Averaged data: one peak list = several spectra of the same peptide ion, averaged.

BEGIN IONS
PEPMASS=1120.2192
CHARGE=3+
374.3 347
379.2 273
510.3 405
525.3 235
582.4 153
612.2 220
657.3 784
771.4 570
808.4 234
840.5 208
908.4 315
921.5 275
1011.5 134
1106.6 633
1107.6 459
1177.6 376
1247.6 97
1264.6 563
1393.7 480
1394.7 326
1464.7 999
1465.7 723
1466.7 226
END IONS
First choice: Q[-17.0265]SSEQNLSVPVALEAASSIAESAAQSTITMQAR, highly likely
PTMs: cyclisation to pyroglutamate on Q1
Formula: C139H232N40O54S
Monoisotopic mass: 3357.6358 Da
Intensity explained: 61%
Bond coverage: 8 of 32
Residues the ladder does not order: Q1-N6, L7-A12, L13-I19, A24-M30, Q31-R33
Explained peaks: 374.3 y3 +QAR, 1106.6 y10, 1177.6 y11 +A, 1264.6 y12 +S, 1393.7 y13 +E, 1464.7 y14 +A, 657.3 b6, 612.2 b12^2, 1247.6 y12-17, 525.3 b5-18, 1107.6 y10 13C, 1394.7 y13 13C

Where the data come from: Species sampled: Escherichia coli. Spectra were acquired by HCD fragmentation. MS2 resolution: low (0.5 m/z tolerance).